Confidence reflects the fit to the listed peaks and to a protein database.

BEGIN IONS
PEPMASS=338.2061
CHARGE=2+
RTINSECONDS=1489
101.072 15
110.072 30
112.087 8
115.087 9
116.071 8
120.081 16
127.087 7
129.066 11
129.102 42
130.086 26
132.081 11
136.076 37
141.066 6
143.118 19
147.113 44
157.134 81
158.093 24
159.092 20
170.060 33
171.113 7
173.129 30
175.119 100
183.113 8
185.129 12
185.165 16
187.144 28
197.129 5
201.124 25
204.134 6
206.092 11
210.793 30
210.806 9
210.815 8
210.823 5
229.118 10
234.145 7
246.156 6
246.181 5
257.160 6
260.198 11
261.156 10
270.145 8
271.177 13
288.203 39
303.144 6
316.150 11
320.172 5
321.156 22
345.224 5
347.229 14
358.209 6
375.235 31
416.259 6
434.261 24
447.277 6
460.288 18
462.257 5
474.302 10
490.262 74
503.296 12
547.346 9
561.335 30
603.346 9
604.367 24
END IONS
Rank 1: AGLSSLK
How sure: 90%
Other contenders: none
Mods: none
Formula: C29H54N8O10
Monoisotopic mass: 674.3963 Da
Bonds covered: 6 of 6
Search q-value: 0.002
Measured neutral mass: 674.398 Da
Order not fixed by the main ion series: none
Matched peaks: 147.11 y1 | 260.20 y2 | 347.23 y3 | 434.26 y4 | 547.35 y5 | 604.37 y6 | 129.07 b2 | 129.10 y1-H2O | 130.09 y1-NH3 | 101.07 a2

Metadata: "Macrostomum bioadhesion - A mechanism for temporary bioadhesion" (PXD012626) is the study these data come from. Organism of origin: Macrostomum lignano. The proteins were cleaved with trypsin. Fragmentation by HCD; spectra measured on Q Exactive.